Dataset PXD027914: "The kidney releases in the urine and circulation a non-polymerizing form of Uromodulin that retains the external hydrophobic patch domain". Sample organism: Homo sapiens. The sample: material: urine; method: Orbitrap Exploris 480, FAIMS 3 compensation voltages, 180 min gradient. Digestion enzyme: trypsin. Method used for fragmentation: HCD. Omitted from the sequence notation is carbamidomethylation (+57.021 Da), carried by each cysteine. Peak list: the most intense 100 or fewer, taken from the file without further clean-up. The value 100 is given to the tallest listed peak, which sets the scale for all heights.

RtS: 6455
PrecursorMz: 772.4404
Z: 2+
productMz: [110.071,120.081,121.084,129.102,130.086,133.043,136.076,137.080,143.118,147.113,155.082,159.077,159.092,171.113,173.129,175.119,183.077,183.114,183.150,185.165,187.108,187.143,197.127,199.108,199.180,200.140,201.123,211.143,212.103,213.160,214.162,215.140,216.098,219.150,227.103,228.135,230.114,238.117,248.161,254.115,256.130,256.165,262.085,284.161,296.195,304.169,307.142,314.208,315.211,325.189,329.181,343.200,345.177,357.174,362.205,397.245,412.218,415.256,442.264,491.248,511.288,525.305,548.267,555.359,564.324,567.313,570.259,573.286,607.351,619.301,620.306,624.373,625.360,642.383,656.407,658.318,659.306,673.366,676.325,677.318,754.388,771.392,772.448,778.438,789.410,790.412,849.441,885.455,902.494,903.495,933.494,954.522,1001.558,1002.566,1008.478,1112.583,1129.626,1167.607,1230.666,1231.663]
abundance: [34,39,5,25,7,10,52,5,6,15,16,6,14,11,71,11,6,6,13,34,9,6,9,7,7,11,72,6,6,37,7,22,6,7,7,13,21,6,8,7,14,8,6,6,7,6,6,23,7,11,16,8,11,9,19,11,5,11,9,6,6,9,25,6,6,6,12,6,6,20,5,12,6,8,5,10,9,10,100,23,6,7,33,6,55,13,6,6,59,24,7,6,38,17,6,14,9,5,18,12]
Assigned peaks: y1-H2O (129.102) | y1-NH3 (130.086) | LG-CO internal (143.118) | y1 (147.113) | LG internal (171.113) | a2 (173.129) | b2-H2O (183.114) | VL-CO internal (185.165) | LT-CO internal (187.143) | LT-H2O internal (197.127) | QV-CO internal (200.140) | b2 (201.123) | TQ-H2O internal (212.103) | VL internal (213.160) | VL internal isotope (214.162) | LT internal (215.140) | NT internal (216.098) | QV internal (228.135) | TQ internal (230.114) | y2 (248.161) | b3-H2O (296.195) | b3 (314.208) | b3 isotope (315.211) | LTQ-H2O internal (325.189) | TQV internal (329.181) | LTQ internal (343.200) | y3-NH3 (345.177) | y3 (362.205) | b4-H2O (397.245) | b4 (415.256) | LTQV internal (442.264) | y4 (491.248) | b5-H2O (525.305) | y5 (548.267) | y6 (619.301) | y6 isotope (620.306) | b6-H2O (624.373) | b6-NH3 (625.360) | b6 (642.383) | y7-H2O (658.318) | y7-NH3 (659.306) | y7 (676.325) | y8 (789.410) | y8 isotope (790.412) | y9-NH3 (885.455) | y9 (902.494) | y9 isotope (903.495) | y10 (1001.558) | y10 isotope (1002.566) | y11-NH3 (1112.583) | y11 (1129.626) | y12 (1230.666) | y12 isotope (1231.663)
Candidate: SLLTQVLLGAGENTK 99%
Mods: none
Formula: C67H118N18O23
Mass error: +2.9 ppm
Share of listed intensity explained: 67%
Protein match: Plasma protease C1 inhibitor (SERPING1, P05155)
Species: Homo sapiens
Observed mass: 1542.866 Da
Peptide ends: one end was not made by the enzyme
Stretches of unproven order: S1-L2